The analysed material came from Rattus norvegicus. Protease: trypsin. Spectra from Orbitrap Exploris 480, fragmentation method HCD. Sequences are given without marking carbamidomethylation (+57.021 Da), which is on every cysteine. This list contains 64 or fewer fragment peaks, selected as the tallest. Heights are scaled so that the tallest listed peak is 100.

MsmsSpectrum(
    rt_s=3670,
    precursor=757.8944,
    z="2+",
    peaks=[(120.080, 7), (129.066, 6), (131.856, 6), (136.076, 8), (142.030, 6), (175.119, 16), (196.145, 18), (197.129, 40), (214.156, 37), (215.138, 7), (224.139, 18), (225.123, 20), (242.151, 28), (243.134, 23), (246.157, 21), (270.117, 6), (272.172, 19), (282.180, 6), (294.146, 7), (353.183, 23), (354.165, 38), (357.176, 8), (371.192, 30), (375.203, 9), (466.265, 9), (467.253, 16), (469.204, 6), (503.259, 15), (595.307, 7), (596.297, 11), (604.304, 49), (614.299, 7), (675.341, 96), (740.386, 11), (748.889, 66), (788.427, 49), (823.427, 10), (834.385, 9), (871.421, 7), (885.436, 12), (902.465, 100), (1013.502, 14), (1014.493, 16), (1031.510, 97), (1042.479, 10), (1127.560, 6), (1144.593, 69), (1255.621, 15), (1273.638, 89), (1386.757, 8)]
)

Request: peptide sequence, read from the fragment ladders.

For the precursor at m/z 757.8944 in charge state 2+, the neutral mass is 1513.774 Da.

y-ion series, C-terminus onward, starting at 19.018 (water plus a proton):
y1 175.119: +156.101 = R
y2 246.157: +71.038 = A
y4 503.259: +257.102 = a gap that could be A + W, or C(+57.02) + P, or E + Q
y5 604.304: +101.045 = T
y6 675.341: +71.037 = A
y7 788.427: +113.086 = L/I
y8 902.465: +114.038 = N
y9 1031.510: +129.045 = E
y10 1144.593: +113.083 = L/I
y11 1273.638: +129.045 = E
Delta (MH+ - last y): 241.14 = a gap that could be L/I + Q

b ladder from the N-terminus, baseline proton = 1.007:
b2 242.151: +241.144 = a gap that could be L/I + Q
b3 371.192: +129.041 = E

Result: <241.144>ELENLAT<257.102>AR, incomplete where a mass is shown. Each L may be isoleucine.

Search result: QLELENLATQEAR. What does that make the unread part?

241.144 Da is QL, whose residues add up to 241.143.
257.102 Da is QE, whose residues add up to 257.101.
Whole peptide: calculated 1513.774 Da, measured 1513.774.

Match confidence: 0.99
Assigned peaks: y1+ (175.119), a2+ (214.156), internal LE-CO (215.138), b2-H2O+ (224.139), b2-NH3+ (225.123), b2+ (242.151), internal LE (243.134), y2+ (246.157), b3-H2O+ (353.183), b3-NH3+ (354.165), internal LEN (357.176), b3+ (371.192), b4-H2O+ (466.265), b4-NH3+ (467.253), y4+ (503.259), b5-H2O+ (595.307), b5-NH3+ (596.297), y5+ (604.304), y6+ (675.341), precursor-H2O++ (748.889), y7+ (788.427), b7-NH3+ (823.427), y8-NH3+ (885.436), y8+ (902.465), y9-H2O+ (1013.502), y9-NH3+ (1014.493), y9+ (1031.510), y10-NH3+ (1127.560), y10+ (1144.593), y11-H2O+ (1255.621), y11+ (1273.638)